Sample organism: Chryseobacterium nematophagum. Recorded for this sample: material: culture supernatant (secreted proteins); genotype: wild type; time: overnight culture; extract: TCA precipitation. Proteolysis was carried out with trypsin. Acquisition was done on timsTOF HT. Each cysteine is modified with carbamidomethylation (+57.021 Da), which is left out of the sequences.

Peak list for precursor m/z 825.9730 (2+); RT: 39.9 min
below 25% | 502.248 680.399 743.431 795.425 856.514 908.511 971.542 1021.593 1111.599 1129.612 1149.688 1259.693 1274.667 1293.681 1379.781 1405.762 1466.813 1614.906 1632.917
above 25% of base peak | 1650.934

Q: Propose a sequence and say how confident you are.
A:
1. AISTEKLIN(+0.98)GTYIVK	secure

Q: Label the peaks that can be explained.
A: 680.399: y6+; 795.425: y7+; 908.511: y8+; 1021.593: y9+; 1149.688: y10+; 1379.781: y12+; 1466.813: y13+; 502.248: b5+; 743.431: b7+; 856.514: b8+; 971.542: b9+; 1129.612: b11+; 1405.762: b13+; 1111.599: b11-H2O+; 1274.667: b12-H2O+; 1650.934: prec+

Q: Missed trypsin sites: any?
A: Yes, 1; the enzyme did not cut after K6.

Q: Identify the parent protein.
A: T9SS C-terminal target domain-containing protein (D1632_13320, A0A3M7L755), residues 836 to 850.

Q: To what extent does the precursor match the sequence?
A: The mass error is +4.5 ppm, as the calculated m/z is 825.9693.